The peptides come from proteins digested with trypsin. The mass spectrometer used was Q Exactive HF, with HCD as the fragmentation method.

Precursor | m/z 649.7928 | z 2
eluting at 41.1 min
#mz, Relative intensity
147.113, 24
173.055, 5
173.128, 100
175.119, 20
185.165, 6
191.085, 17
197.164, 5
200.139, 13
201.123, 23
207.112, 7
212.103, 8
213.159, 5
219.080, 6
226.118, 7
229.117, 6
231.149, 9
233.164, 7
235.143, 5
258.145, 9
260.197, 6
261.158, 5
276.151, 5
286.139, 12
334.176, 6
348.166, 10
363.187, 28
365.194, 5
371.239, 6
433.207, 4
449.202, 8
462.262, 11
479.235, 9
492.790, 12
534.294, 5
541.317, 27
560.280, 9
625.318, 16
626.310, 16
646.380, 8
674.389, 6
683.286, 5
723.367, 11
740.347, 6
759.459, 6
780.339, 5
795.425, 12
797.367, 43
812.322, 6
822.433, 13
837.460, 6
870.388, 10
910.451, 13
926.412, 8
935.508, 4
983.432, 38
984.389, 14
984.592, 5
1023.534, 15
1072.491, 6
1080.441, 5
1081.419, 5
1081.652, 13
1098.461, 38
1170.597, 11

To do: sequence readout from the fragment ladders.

From precursor m/z 649.7928 and charge 2+, the neutral mass comes to 1297.571 Da.

y ladder, read from the C-terminal end, beginning with water plus a proton (19.018):
y1 175.119: +156.101 = R
y2 365.194: +190.075 = W(+3.99)
y3 479.235: +114.041 = N
y4 626.310: +147.075 = F
y5 740.347: +114.037 = N
y6 797.367: +57.020 = G
y7 926.412: +129.045 = E
y8 983.432: +57.020 = G
y9 1098.461: +115.029 = D
How far from the last y ion to MH+? 200.12 = a gap, perhaps L/I + S, or T + V

These steps get as far as <200.12>DGEGNFNW[Trp->Kynurenin]R, leaving the gaps open.

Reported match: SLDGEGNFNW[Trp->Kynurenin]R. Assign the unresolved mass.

200.12: SL, 200.116 by calculation
Its calculated mass is 1297.569 Da, and the precursor gives 1297.571.

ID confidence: 0.90
Peak assignments:
internal DG: 173.055
a2: 173.128
y1: 175.119
b2: 201.123
internal LD: 229.117
internal LDG: 286.139
y2-NH3: 348.166
y2: 365.194
y3: 479.235
y4: 626.310
y5: 740.347
y6-NH3: 780.339
y6: 797.367
y7: 926.412
y8: 983.432
y9-H2O: 1080.441
y9: 1098.461